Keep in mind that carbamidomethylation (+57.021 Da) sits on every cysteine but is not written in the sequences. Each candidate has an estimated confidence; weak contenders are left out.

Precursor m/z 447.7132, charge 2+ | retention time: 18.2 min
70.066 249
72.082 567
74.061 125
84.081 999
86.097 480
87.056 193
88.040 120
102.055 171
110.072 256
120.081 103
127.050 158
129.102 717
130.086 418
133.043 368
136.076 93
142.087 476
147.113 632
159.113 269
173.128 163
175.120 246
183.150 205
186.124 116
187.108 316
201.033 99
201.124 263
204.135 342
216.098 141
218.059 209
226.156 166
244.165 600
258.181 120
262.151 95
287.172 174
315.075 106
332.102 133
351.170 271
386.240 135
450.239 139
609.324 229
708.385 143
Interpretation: CGNLVM(ox)GK 0.99
PTMs: oxidation on M6 | Chemical formula: C35H63N11O12S2 | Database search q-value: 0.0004 | Source protein: KASH (Klarsicht/ANC-1/Syne Homology) Domain Protein (kdp-1, Q95PZ1) | Location: 64-71 | Organism: Caenorhabditis elegans | Neutral mass: 893.412 Da
Peaks accounted for: immonium V (72.082) | immonium K-NH3 (84.081) | immonium L/I (86.097) | immonium N (87.056) | y1-H2O (129.102) | y1-NH3 (130.086) | a1 (133.043) | y1 (147.113) | y2-H2O (186.124) | y2-NH3 (187.108) | y2 (204.135) | b2 (218.059) | y3-CH4SO (287.172) | b3-NH3 (315.075) | b3 (332.102) | y3 (351.170) | y4-CH4SO (386.240) | y4 (450.239)

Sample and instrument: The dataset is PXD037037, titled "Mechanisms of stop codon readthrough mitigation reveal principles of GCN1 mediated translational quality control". The study's record names Caenorhabditis elegans and Homo sapiens. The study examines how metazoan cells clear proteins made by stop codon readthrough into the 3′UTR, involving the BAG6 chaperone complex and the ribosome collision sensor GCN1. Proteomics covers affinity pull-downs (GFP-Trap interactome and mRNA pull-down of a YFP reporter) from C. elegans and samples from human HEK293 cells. Proteins were cut into peptides with trypsin. Spectra were acquired by HCD fragmentation; the instrument was Q Exactive HF.